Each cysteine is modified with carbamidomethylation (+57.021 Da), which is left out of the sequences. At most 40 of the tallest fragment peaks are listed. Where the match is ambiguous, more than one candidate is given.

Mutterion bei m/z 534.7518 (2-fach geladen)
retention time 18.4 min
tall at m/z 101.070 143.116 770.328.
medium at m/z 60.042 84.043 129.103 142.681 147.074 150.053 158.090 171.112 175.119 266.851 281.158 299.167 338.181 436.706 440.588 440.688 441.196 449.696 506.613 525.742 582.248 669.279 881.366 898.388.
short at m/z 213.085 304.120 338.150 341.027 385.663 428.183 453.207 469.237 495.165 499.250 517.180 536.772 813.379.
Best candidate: GIQTSEDYR (0.99)
Chemical formula: C44H69N13O18; Monoisotopic mass: 1067.4884 Da; Precursor mass error: +0.6 ppm; Intensity explained: 75%; Backbone bonds with an ion: 7 of 8; Protein: Calreticulin (L484_004111, W9RAX3); Location: 71-79
Marked peaks: 84.04: imm(E-18); 101.07: imm(Q); 143.12: a2; 158.09: y1-17; 171.11: b2; 175.12: y1; 281.16: b3-18; 299.17: b3; 338.18: y2; 385.66: y6(2+); 440.69: y7-18(2+); 449.70: y7(2+); 453.21: y3; 469.24: b5-18; 525.74: precursor-18(2+); 582.25: y4; 669.28: y5; 770.33: y6; 881.37: y7-17; 898.39: y7

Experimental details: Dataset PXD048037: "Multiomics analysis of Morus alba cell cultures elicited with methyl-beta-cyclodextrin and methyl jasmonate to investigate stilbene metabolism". Biological source: Morus alba. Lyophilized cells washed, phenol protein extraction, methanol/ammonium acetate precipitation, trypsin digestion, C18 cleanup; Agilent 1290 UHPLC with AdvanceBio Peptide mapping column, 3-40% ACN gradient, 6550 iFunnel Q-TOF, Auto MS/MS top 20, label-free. The enzyme used for digestion was trypsin. Tandem mass spectra were obtained on 6550 iFunnel Q-TOF LC/MS by means of CID fragmentation.